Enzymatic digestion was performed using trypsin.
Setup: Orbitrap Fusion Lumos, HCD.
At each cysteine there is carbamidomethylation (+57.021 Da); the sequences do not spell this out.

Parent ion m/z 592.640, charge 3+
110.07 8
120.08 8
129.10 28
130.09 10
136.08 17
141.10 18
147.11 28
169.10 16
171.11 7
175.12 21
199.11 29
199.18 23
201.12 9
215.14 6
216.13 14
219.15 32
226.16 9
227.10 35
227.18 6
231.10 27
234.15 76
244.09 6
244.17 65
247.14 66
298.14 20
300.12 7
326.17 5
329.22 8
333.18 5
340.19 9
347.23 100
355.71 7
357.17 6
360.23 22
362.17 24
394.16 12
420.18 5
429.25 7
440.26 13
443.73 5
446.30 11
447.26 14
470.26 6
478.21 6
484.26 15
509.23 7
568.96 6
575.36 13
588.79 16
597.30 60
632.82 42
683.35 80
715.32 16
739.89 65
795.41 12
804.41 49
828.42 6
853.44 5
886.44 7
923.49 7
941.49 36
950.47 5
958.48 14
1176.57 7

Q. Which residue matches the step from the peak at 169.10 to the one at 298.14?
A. A residue mass of 129.04, that of glutamate (E), matches the observed gap of 129.04.

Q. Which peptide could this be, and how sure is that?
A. APELTAPEQENRPAPR (99%)

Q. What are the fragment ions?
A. 141.10 is a2 | 169.10 is b2 | 175.12 is y1 | 298.14 is b3 | 340.19 is int. PEL | 355.71 is y6^2 | 440.26 is y4 | 484.26 is y8^2 | 568.96 is y15^3 | 588.79 is y10-NH3^2 | 597.30 is y10^2 | 632.82 is y11^2 | 683.35 is y12^2 | 739.89 is y13^2 | 795.41 is y14-H2O^2 | 804.41 is y14^2 | 1176.57 is y10-NH3